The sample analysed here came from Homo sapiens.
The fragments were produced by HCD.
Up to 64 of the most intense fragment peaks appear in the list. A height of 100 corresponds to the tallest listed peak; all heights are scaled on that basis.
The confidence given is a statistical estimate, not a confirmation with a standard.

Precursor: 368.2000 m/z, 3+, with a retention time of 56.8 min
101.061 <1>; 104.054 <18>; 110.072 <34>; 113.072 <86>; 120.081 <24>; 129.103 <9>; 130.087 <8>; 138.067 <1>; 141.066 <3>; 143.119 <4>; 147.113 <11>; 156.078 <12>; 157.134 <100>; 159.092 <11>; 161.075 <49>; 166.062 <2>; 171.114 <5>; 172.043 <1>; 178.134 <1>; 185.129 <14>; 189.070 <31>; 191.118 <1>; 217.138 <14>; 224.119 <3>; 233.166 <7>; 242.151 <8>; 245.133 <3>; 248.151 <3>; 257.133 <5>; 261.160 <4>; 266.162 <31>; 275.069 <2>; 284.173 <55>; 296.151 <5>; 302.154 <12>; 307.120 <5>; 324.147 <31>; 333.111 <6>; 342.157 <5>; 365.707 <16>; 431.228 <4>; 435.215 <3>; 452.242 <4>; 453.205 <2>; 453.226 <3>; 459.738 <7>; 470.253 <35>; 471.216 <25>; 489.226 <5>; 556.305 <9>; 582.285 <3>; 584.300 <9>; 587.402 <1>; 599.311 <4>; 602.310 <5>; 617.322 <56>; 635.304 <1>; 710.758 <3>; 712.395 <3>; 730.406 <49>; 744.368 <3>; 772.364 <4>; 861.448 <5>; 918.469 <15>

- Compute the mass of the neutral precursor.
  Evaluating 3 × (m/z − 1.00728) gives 1101.578 Da.

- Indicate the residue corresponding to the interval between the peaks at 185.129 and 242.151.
  Observed difference: 57.022. Matching residue: glycine (G). Residue mass: 57.021.

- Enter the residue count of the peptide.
  Its length is 9 residues.

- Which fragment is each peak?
  imm M at 104.054, imm H at 110.072, imm F at 120.081, y1-H2O at 129.103, y1-NH3 at 130.087, internal LG-CO at 143.119, y1 at 147.113, a2 at 157.134, imm W at 159.092, internal GM-CO at 161.075, internal LG at 171.114, b2 at 185.129, internal GM at 189.070, internal ML-CO at 217.138, internal LF-CO at 233.166, b3 at 242.151, internal ML at 245.133, internal LF at 261.160, y2-H2O at 266.162, y2 at 284.173, internal WH-CO at 296.151, internal LGM at 302.154, internal WH at 324.147, y5²⁺ at 365.707, y6²⁺ at 431.228, y3-H2O at 452.242, y3-NH3 at 453.226, y7²⁺ at 459.738, y3 at 470.253, internal FWH at 471.216, internal LFWH at 584.300, y4-H2O at 599.311, y4 at 617.322, y5 at 730.406, y6 at 861.448, y7 at 918.469

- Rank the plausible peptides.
  ALGMLFWHK
Confidence: 0.90

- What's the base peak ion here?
  The identity of the m/z 157.134 peak is a2: the first 2 residues (AL), charge 1+, minus CO.